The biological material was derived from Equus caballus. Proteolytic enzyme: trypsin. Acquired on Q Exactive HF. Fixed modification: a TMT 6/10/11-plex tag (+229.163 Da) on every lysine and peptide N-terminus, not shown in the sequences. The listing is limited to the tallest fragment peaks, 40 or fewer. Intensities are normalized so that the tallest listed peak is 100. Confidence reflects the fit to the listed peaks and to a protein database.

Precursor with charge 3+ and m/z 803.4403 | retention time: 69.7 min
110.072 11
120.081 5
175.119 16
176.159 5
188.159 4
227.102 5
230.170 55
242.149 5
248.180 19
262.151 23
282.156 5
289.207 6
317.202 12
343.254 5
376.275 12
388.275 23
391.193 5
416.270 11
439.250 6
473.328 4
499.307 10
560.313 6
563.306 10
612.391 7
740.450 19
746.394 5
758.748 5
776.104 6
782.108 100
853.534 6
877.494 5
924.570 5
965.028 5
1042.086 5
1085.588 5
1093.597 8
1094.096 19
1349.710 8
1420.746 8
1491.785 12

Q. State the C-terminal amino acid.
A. R (arginine).

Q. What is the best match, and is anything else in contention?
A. SVM(ox)LQIAATELEKEESR
How sure: firm, 99%

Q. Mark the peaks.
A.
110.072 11 n/a
120.081 5 n/a
175.119 16 y(1)
176.159 5 n/a
188.159 4 n/a
227.102 5 n/a
230.170 55 tag ion
242.149 5 n/a
248.180 19 n/a
262.151 23 y(2)
282.156 5 n/a
289.207 6 a(1)
317.202 12 b(1)
343.254 5 n/a
376.275 12 n/a
388.275 23 a(2)
391.193 5 y(3)
416.270 11 b(2)
439.250 6 y(5)++
473.328 4 n/a
499.307 10 b(3)-CH4SO
560.313 6 y(7)++
563.306 10 b(3)
612.391 7 b(4)-CH4SO
740.450 19 b(5)-CH4SO
746.394 5 y(11)++
758.748 5 n/a
776.104 6 n/a
782.108 100 prec-CH4SO+++
853.534 6 b(6)-CH4SO
877.494 5 y(5)
924.570 5 b(7)-CH4SO
965.028 5 n/a
1042.086 5 n/a
1085.588 5 n/a
1093.597 8 n/a
1094.096 19 n/a
1349.710 8 y(9)
1420.746 8 y(10)
1491.785 12 y(11)